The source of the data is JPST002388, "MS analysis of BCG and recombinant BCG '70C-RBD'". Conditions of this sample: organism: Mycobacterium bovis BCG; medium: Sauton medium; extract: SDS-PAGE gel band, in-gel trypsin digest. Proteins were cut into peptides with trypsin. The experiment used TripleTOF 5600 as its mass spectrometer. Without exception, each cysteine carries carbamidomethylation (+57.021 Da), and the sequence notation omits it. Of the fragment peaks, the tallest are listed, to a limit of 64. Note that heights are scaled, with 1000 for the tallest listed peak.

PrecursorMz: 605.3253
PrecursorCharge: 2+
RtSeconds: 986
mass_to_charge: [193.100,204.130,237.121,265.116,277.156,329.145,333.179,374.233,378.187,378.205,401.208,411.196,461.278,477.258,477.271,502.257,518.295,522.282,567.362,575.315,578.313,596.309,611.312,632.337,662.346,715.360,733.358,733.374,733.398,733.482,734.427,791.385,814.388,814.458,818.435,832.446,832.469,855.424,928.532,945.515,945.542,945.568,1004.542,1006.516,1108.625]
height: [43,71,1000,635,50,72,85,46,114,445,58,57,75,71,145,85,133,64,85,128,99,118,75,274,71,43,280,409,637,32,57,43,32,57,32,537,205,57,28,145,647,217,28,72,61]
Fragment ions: a2 (237.121), b2 (265.116), internal YL (277.156), y4 (374.233), b3 (378.205), y5 (461.278), b4 (477.271), y6 (518.295), y7 (575.315), b5 (578.313), y8 (632.337), y9-H2O (715.360), y9 (733.374), y10-H2O (814.458), y10 (832.446), y11 (945.542), b11 (1006.516)
Likeliest peptide: TYLVTGGGSGIGK
Certainty: 99%
Alternative assignments: none
Monoisotopic mass: 1208.6401 Da
Intensity explained: 62%
Backbone bonds with an ion: 9 of 12
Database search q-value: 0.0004
Neutral mass: 1208.636 Da
Order not shown by the fragments: T1-Y2, G10-I11, G12-K13